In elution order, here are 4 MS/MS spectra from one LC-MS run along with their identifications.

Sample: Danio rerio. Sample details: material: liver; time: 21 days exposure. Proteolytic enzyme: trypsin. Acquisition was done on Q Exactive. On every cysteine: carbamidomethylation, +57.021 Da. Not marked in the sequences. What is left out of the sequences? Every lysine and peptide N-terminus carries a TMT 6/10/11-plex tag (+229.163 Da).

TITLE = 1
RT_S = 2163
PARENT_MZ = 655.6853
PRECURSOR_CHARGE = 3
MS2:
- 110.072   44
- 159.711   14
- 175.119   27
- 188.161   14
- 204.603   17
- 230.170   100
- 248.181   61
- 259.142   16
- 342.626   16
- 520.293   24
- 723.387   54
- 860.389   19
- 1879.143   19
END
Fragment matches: 175.12 y1; 520.29 y4; 860.39 b6; 723.39 b9(2+); 259.14 y2-NH3; 230.17 intact tag
Call: SGNENELKDMITR
Confidence: 90%
Theoretical neutral mass: 1964.0403 Da
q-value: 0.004
Precursor neutral mass: 1964.034 Da

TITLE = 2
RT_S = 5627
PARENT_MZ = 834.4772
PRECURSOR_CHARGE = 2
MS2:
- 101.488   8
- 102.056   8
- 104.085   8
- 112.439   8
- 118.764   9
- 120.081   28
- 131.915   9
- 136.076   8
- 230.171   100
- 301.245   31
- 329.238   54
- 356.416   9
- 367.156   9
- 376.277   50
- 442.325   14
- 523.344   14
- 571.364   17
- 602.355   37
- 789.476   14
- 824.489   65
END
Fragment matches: 376.28 y1; 523.34 y2; 824.49 y5; 329.24 b1; 442.33 b2; 602.36 b3; 301.25 a1; 102.06 imm. E; 120.08 imm. F; 230.17 intact tag
Call: VLCIEPGFFK
Confidence: 99%
Theoretical neutral mass: 1666.9522 Da
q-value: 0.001
Precursor neutral mass: 1666.940 Da

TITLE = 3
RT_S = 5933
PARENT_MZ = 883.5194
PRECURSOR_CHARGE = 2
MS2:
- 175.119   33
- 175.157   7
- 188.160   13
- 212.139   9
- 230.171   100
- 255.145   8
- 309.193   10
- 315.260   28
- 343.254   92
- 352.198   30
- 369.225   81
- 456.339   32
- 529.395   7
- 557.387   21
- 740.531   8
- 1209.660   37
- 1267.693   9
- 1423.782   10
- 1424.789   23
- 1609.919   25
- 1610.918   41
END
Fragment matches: 175.12 y1; 369.23 y3; 1209.66 y11; 1423.78 y13; 343.25 b1; 456.34 b2; 557.39 b3; 255.15 y2-NH3; 352.20 y3-NH3; 315.26 a1; 529.40 a3; 230.17 intact tag
Call: LITPLFSGPLEPPR
Confidence: 90%
Theoretical neutral mass: 1765.0341 Da
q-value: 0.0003
Precursor neutral mass: 1765.024 Da

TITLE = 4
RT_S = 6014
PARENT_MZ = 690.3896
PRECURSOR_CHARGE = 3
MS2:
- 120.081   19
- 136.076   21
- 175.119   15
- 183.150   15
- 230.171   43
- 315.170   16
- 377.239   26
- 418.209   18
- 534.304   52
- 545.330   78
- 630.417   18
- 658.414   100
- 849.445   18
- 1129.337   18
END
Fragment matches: 175.12 y1; 534.30 y4; 849.45 y7; 377.24 b1; 545.33 b3; 658.41 b4; 418.21 y3-NH3; 630.42 a4; 120.08 imm. F; 136.08 imm. Y; 230.17 intact tag
Call: FPALPPLSPALSDVPYR
Confidence: 90%
Theoretical neutral mass: 2068.1560 Da
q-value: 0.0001
Precursor neutral mass: 2068.147 Da